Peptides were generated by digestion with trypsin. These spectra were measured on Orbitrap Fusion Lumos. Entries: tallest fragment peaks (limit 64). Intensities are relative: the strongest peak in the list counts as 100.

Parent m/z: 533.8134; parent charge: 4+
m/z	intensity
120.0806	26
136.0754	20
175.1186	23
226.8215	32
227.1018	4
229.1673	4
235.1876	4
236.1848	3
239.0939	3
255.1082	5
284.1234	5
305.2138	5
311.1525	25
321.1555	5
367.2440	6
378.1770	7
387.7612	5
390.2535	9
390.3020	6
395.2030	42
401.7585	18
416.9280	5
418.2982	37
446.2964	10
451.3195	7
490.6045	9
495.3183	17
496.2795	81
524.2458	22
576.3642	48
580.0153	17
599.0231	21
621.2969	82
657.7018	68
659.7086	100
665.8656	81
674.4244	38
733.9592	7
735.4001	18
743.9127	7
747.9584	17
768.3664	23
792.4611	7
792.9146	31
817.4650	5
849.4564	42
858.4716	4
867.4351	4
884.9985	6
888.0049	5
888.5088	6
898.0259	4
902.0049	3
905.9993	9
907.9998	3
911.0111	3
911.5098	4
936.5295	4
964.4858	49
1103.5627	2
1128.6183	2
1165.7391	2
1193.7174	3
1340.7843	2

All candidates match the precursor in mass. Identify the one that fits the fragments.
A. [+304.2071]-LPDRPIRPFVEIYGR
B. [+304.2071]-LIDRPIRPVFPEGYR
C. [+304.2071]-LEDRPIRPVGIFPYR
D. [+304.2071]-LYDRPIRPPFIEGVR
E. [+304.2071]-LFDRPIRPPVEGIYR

Answer: B ([+304.2071]-LIDRPIRPVFPEGYR).

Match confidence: 0.99
Peak identities: 175.1186 is y1+ | 395.2030 is y3+ | 524.2458 is y4+ | 621.2969 is y5+ | 311.1525 is y5++ | 768.3664 is y6+ | 867.4351 is y7+ | 964.4858 is y8+ | 665.8656 is y11++ | 743.9127 is y12++ | 496.2795 is y12+++ | 418.2982 is b1+ | 401.7585 is b4++ | 390.2535 is b7+++ | 580.0153 is b12+++ | 898.0259 is b13++ | 599.0231 is b13+++ | 321.1555 is y2-NH3+ | 378.1770 is y3-NH3+ | 1103.5627 is y9-NH3+ | 735.4001 is y12-NH3++ | 792.9146 is y13-NH3++ | 849.4564 is y14-NH3++ | 576.3642 is b7-NH3++ | 674.4244 is b9-NH3++ | 747.9584 is b10-NH3++ | 390.3020 is a1+ | 227.1018 is int(PE) | 284.1234 is int(PEG) | 367.2440 is int(RPI) | 120.0806 is imm(F) | 136.0754 is imm(Y) | 305.2138 is cleaved tag